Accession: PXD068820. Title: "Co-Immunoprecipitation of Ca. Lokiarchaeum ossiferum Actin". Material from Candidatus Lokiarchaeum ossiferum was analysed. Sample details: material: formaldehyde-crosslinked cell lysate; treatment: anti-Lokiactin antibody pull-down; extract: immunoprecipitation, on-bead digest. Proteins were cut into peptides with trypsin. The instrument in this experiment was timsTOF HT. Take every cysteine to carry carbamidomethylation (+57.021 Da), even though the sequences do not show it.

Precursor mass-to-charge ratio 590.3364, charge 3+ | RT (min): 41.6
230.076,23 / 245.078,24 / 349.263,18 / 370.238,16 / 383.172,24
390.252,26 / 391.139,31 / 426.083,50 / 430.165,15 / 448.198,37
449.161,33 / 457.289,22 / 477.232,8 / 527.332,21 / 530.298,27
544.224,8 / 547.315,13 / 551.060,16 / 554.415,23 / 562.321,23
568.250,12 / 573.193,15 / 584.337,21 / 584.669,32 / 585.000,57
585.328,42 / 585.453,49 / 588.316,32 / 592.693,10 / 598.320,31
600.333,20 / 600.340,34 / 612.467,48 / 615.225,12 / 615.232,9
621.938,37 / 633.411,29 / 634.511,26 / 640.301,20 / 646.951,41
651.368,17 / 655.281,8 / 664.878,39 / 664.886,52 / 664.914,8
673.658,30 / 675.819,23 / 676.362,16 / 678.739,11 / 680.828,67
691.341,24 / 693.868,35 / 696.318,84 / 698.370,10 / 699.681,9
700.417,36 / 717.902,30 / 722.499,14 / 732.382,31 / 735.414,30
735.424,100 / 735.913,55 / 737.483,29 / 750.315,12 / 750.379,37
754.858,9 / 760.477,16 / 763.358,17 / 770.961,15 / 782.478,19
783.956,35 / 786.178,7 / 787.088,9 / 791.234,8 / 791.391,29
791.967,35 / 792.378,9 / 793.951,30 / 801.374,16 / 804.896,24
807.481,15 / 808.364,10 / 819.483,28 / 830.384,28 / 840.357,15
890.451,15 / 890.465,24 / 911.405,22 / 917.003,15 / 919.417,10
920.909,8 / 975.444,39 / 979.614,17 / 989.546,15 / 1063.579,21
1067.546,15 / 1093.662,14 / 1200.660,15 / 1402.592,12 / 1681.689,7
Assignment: WLAAKPLVVDNGTGISK
Conf.: 0.75
Neutral mass: 1767.987 Da
Ion assignments:
y6: 562.321
y7: 676.362
y8: 791.391
y9: 890.451
y12^2: 600.333
y15^2: 735.424
y16^2: 791.967
b10: 1093.662
b10^2: 547.315
prec-H2O^3: 584.337
prec-NH3^3: 584.669
prec-NH3^3 iso1: 585.000